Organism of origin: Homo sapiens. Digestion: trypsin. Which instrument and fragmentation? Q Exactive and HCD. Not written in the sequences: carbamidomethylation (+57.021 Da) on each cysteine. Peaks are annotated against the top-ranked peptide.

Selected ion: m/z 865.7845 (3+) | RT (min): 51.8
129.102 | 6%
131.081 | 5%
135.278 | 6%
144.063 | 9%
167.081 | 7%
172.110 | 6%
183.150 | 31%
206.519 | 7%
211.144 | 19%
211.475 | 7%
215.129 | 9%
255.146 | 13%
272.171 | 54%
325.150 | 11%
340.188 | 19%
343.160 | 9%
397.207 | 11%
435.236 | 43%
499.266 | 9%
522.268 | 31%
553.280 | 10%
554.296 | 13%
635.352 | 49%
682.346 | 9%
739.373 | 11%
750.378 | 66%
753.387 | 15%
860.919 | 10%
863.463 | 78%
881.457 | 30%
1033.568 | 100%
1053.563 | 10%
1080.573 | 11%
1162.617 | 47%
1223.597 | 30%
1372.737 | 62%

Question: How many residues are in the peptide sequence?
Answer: Residues: 27.

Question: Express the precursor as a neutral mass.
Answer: 2594.332 Da, which is the difference m/z − 1.00728 multiplied by 3.

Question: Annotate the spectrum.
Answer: 272.171 y2, 435.236 y3, 522.268 y4, 635.352 y5, 750.378 y6, 863.463 y7, 1033.568 y9, 1162.617 y10, 1372.737 y12, 554.296 b7, 682.346 b9, 753.387 b10, 881.457 b11, 1223.597 b15, 255.146 y2-NH3, 131.081 a2, 183.150 internal-PL-CO, 211.144 internal-PL, 340.188 internal-PLE, 343.160 internal-PSAS, 397.207 internal-PLEG

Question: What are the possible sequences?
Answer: SALGPGAGAAQPSASPLEGLLDLSYPR
Certainty: very strong

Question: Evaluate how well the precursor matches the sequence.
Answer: Calculation gives m/z 865.7853, hence an error of -0.9 ppm.

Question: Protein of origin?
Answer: CKLF-like MARVEL transmembrane domain-containing protein 7 (CMTM7, Q96FZ5), residues 16 to 42.